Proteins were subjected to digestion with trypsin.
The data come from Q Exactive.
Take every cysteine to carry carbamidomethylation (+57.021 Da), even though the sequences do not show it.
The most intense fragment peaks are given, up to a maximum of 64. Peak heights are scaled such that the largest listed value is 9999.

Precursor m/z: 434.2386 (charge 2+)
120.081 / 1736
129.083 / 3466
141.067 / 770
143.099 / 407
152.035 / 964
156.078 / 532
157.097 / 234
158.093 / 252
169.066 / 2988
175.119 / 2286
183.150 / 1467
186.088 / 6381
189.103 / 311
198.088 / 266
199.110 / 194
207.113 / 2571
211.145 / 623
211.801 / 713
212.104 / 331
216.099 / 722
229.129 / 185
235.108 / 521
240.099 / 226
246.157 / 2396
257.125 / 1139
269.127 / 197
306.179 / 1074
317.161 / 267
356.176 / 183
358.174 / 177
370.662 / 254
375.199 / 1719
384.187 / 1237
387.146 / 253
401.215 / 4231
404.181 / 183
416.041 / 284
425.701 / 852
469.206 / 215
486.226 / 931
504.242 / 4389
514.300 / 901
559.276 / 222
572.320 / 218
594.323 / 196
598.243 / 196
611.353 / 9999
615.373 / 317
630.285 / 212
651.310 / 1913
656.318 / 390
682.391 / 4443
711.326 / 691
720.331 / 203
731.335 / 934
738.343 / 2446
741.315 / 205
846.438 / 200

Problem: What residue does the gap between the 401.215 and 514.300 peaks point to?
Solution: The observed gap, 113.085, agrees with the residue mass of leucine or isoleucine (L/I), 113.084.

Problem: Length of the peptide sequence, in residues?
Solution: Length: 8 residues.

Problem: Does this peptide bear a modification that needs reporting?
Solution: No modification to report.

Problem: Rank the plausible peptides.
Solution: GQAPLPER (99%)

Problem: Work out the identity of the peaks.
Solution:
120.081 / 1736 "none"
129.083 / 3466 "none"
141.067 / 770 "none"
143.099 / 407 "none"
152.035 / 964 "none"
156.078 / 532 "none"
157.097 / 234 "none"
158.093 / 252 "a2"
169.066 / 2988 "none"
175.119 / 2286 "y1"
183.150 / 1467 "internal PL-CO"
186.088 / 6381 "b2"
189.103 / 311 "none"
198.088 / 266 "none"
199.110 / 194 "none"
207.113 / 2571 "none"
211.145 / 623 "internal PL"
211.801 / 713 "none"
212.104 / 331 "none"
216.099 / 722 "none"
229.129 / 185 "a3"
235.108 / 521 "none"
240.099 / 226 "b3-NH3"
246.157 / 2396 "none"
257.125 / 1139 "b3"
269.127 / 197 "none"
306.179 / 1074 "y5^2"
317.161 / 267 "none"
356.176 / 183 "none"
358.174 / 177 "none"
370.662 / 254 "none"
375.199 / 1719 "none"
384.187 / 1237 "y3-NH3"
387.146 / 253 "none"
401.215 / 4231 "y3"
404.181 / 183 "none"
416.041 / 284 "none"
425.701 / 852 "none"
469.206 / 215 "none"
486.226 / 931 "none"
504.242 / 4389 "none"
514.300 / 901 "y4"
559.276 / 222 "none"
572.320 / 218 "none"
594.323 / 196 "y5-NH3"
598.243 / 196 "none"
611.353 / 9999 "y5"
615.373 / 317 "none"
630.285 / 212 "none"
651.310 / 1913 "none"
656.318 / 390 "none"
682.391 / 4443 "y6"
711.326 / 691 "none"
720.331 / 203 "none"
731.335 / 934 "none"
738.343 / 2446 "none"
741.315 / 205 "none"
846.438 / 200 "none"

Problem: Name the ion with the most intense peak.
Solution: m/z 611.353 corresponds to y5, i.e. the last 5 residues (PLPER), charge 1+.

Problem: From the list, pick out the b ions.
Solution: b2 and b3.

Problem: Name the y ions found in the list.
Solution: y1, y3, y4, y5 and y6.

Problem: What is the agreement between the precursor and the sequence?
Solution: Theoretical m/z = 434.2378, thus error = +1.9 ppm.